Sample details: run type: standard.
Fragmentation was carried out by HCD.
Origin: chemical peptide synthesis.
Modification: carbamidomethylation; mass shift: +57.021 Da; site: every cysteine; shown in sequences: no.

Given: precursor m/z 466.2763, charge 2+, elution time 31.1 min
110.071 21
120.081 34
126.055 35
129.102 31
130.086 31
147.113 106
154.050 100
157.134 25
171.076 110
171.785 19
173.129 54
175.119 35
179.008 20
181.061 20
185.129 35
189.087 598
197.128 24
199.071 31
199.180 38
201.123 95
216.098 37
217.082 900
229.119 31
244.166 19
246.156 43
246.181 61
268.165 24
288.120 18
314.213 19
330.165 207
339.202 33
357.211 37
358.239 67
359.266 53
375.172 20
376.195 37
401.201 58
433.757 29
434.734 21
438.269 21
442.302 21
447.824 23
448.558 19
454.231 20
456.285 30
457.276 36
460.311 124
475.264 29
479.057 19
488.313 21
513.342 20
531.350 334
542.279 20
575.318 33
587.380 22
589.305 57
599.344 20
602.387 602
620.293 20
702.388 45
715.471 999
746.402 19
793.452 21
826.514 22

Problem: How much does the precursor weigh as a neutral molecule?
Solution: By the relation M = (m/z − 1.00728) × 2, M is 930.538 Da.

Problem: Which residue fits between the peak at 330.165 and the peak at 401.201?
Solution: Here the gap is 71.036, a match for alanine (A) with its residue mass of 71.037.

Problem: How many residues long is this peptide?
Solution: It contains 9 residues.

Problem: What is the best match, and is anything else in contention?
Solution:
#1 SELAATLVK, 0.99

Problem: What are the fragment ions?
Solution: y1-H2O+ (129.10), y1-NH3+ (130.09), y1+ (147.11), int(LA-CO) (157.13), int(LA) (185.13), a2+ (189.09), b2-H2O+ (199.07), b2+ (217.08), y2+ (246.18), b3+ (330.17), int(LAAT) (357.21), y7++ (358.24), y3+ (359.27), b4+ (401.20), y4-H2O+ (442.30), b5-H2O+ (454.23), p-H2O++ (457.28), y4+ (460.31), y5-H2O+ (513.34), y5+ (531.35), y6+ (602.39), y7+ (715.47)

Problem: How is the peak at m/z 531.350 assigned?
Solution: m/z 531.350 is identified as y5+, representing the last 5 residues (ATLVK), charge 1+.

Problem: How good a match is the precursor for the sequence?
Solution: The calculated value is m/z 466.2766, and the resulting error is -0.6 ppm.